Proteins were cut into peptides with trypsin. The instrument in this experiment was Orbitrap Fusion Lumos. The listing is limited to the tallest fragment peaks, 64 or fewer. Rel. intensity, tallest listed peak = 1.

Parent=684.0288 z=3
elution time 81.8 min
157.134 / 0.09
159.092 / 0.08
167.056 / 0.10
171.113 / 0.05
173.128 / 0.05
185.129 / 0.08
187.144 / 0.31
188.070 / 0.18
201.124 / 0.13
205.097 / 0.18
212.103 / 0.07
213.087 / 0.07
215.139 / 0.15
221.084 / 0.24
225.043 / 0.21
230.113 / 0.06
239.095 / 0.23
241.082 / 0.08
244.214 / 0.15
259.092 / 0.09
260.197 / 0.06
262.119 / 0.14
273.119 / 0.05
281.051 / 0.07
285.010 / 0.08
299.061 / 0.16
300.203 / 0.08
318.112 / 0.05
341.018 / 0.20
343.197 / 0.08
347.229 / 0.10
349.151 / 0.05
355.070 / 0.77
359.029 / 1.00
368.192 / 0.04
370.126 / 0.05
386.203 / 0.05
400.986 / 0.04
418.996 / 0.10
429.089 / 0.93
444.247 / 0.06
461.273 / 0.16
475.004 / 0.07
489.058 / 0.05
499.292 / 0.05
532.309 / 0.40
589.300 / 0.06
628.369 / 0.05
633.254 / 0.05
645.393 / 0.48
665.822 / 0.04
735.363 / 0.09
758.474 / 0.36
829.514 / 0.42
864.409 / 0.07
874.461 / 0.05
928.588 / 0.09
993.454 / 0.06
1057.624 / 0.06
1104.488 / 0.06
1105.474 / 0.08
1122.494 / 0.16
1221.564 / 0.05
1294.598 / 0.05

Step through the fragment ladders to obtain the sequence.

The precursor has m/z 684.0288 and charge 3+, which gives a neutral mass of 2049.065 Da.

y ladder from the C-terminus, baseline water + proton = 19.018:
y2 260.197: +241.179 = maybe K + L/I; order not shown
y3 347.229: +87.032 = S
y4 461.273: +114.044 = N
y5 532.309: +71.036 = A
y6 645.393: +113.084 = L/I
y7 758.474: +113.081 = L/I
y8 829.514: +71.040 = A
y9 928.588: +99.074 = V
y10 1057.624: +129.036 = E
Intact peptide (MH+) less the final y ion: 992.45 = an unresolved gap

The b series is read from the N-terminus and starts from a proton (1.007):
b2 215.139: +214.132 = maybe L/I + T; order not shown
b3 343.197: +128.058 = Q
b4 444.247: +101.050 = T
b6 735.363: +291.116 = maybe Q + Y; order not shown
b7 864.409: +129.046 = E
b8 993.454: +129.045 = E
b9 1122.494: +129.040 = E
b10 1221.564: +99.070 = V

Combined: {214.132}QT{291.116}EEEVALLANS{241.179}. These steps give only the mass of each gap. Any L could be I.

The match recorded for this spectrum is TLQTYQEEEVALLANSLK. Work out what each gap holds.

214.132: TL, 214.132 by calculation
291.116: YQ, 291.122 by calculation
241.179: LK, 241.179 by calculation
Calculated mass 2049.063 Da; observed 2049.065 Da.

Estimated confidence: 99%
Explained peaks: [(187.144, "a2"), (215.139, "b2"), (260.197, "y2"), (273.119, "internal ANS"), (343.197, "b3"), (347.229, "y3"), (386.203, "internal LANS"), (444.247, "b4"), (461.273, "y4"), (532.309, "y5"), (589.300, "b5-H2O"), (628.369, "y6-NH3"), (645.393, "y6"), (735.363, "b6"), (758.474, "y7"), (829.514, "y8"), (864.409, "b7"), (928.588, "y9"), (993.454, "b8"), (1057.624, "y10"), (1104.488, "b9-H2O"), (1105.474, "b9-NH3"), (1122.494, "b9"), (1221.564, "b10")]